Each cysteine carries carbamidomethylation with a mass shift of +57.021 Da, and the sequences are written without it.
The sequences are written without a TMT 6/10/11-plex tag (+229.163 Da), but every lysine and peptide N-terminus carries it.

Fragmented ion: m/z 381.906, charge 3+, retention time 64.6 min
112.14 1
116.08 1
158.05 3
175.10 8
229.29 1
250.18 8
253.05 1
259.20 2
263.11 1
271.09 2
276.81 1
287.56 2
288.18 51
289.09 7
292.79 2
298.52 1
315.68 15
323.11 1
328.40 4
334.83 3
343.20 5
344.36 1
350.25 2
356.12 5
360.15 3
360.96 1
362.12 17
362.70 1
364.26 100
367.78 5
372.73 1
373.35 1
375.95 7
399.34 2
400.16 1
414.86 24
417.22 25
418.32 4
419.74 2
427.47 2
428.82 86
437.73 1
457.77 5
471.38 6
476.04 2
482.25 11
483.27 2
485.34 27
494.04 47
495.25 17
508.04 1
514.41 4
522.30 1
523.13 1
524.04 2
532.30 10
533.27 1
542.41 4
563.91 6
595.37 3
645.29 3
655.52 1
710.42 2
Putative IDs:
* IRLDELR, probability 0.99
PTMs: only the fixed ones | Chemical formula: C47[13C]4H91N14[15N]O14 | Calculated mass: 1142.6974 Da | Explained intensity: 62% | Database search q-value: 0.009 | Protein match: Syndetin (Vps50, Q8CI71) | Residues: 455-461 | Residues whose order the peaks leave open: none
Peak annotations: 158.05 (y1-NH3+), 175.10 (y1+), 250.18 (b2++), 288.18 (y2+), 343.20 (b1+), 364.26 (b4++), 417.22 (y3+), 418.32 (y3+ isotope), 419.74 (b5-H2O++), 428.82 (b5++), 471.38 (a2+), 482.25 (b2-NH3+), 483.27 (b2-NH3+ isotope), 485.34 (b6++), 532.30 (y4+), 533.27 (y4+ isotope), 595.37 (b3-NH3+), 645.29 (y5+)

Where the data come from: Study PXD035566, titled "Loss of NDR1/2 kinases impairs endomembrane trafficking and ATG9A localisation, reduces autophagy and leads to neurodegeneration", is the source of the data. Biological source: Mus musculus. Recorded for this sample: strain: C57BL/6J background; material: hippocampus; time: postnatal day 20; extract: total proteome (phospho-enrichment flow-through), high-pH reversed-phase fraction; tmt mix: 5 control and 5 Ndr1/2 double knockout hippocampi; fraction: high-pH fraction 4. Proteolytic enzyme: trypsin. Peptides were fragmented with CID and the spectra were recorded on Orbitrap Eclipse. Expect fragment mass errors of up to 0.5 m/z.